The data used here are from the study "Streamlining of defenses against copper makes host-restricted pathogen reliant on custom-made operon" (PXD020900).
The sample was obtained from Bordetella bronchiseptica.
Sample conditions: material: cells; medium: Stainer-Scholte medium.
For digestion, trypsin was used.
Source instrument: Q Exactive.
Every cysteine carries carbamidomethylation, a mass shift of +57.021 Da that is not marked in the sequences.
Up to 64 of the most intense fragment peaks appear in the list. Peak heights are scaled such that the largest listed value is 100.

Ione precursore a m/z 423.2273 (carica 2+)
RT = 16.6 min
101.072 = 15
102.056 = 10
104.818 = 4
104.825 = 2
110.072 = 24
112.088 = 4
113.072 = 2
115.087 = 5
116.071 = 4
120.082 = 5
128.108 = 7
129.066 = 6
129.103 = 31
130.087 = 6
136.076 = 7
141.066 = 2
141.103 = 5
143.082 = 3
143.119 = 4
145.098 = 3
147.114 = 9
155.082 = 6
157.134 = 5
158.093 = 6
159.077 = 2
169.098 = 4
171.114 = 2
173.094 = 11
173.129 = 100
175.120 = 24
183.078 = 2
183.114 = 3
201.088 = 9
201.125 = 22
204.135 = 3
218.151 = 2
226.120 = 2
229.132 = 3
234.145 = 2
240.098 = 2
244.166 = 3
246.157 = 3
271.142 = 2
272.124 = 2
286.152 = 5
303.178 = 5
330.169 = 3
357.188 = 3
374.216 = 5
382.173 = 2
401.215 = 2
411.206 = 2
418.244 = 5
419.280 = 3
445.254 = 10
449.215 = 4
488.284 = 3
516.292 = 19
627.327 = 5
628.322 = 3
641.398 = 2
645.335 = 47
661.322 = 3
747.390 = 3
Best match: TVEAAAGAR
ID confidence: near certain, 99%
Could also be: none
Formula: C34H60N12O13
Calculated monoisotopic mass: 844.4403 Da
Precursor error: -0.3 ppm
Backbone bonds with an ion: 7 of 8
Order not fixed by the main ion series: T1-V2
Assigned peaks: 101.072 internal AG-CO; 102.056 E immonium; 112.088 R-NH3 immonium; 115.087 internal AA-CO; 129.066 internal AG; 143.082 internal AA; 158.093 y1-NH3; 173.094 internal EA-CO; 173.129 a2; 175.120 y1; 183.078 internal EA-H2O; 183.114 b2-H2O; 201.088 internal EA; 201.125 b2; 229.132 y2-NH3; 246.157 y2; 271.142 internal AAAG; 272.124 internal EAA; 286.152 y3-NH3; 303.178 y3; 330.169 b3; 357.188 y4-NH3; 374.216 y4; 445.254 y5; 516.292 y6; 627.327 y7-H2O; 645.335 y7